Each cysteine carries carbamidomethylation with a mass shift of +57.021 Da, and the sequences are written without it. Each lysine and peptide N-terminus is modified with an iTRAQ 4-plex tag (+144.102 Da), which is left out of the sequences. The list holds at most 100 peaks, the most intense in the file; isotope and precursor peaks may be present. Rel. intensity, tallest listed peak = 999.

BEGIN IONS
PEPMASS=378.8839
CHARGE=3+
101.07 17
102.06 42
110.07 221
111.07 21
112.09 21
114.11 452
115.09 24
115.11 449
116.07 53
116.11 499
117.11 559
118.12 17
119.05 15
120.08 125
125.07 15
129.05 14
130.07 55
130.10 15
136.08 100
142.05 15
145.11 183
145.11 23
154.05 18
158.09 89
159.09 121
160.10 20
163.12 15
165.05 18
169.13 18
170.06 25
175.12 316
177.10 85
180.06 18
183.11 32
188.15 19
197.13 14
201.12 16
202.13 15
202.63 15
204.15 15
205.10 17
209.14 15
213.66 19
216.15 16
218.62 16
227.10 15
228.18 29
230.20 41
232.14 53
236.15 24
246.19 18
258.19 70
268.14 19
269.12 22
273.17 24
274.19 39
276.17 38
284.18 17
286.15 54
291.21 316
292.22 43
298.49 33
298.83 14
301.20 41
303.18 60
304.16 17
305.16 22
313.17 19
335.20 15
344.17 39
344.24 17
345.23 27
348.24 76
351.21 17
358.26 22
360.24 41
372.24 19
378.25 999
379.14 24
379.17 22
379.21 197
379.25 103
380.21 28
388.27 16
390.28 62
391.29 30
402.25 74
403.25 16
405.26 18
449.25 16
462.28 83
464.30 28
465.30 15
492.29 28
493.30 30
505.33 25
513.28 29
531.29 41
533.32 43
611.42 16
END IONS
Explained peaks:
mz,ion
175.12,y(1)
303.18,y(2)
402.25,y(3)
531.29,y(4)
258.19,b(1)
405.26,b(2)
462.28,b(3)
533.32,b(4)
158.09,y(1)-17
286.15,y(2)-17
513.28,y(4)-18
230.20,a(1)
505.33,a(4)
101.07,imm. Q
102.06,imm. E
112.09,imm. R-17
120.08,imm. F
145.11,intact tag
114.11,tag reporter
115.11,tag reporter
116.11,tag reporter
117.11,tag reporter
118.12,tag reporter+i
403.25,y(3)+i
Matches:
1. LFGAAEVQR: firm
Modifications: only the fixed ones
Calculated mass: 1133.6315 Da
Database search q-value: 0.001
Residues the ladder does not order: none

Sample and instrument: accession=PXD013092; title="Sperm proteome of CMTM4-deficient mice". Organism: Mus musculus. The digesting enzyme was trypsin. Which instrument? Q Exactive.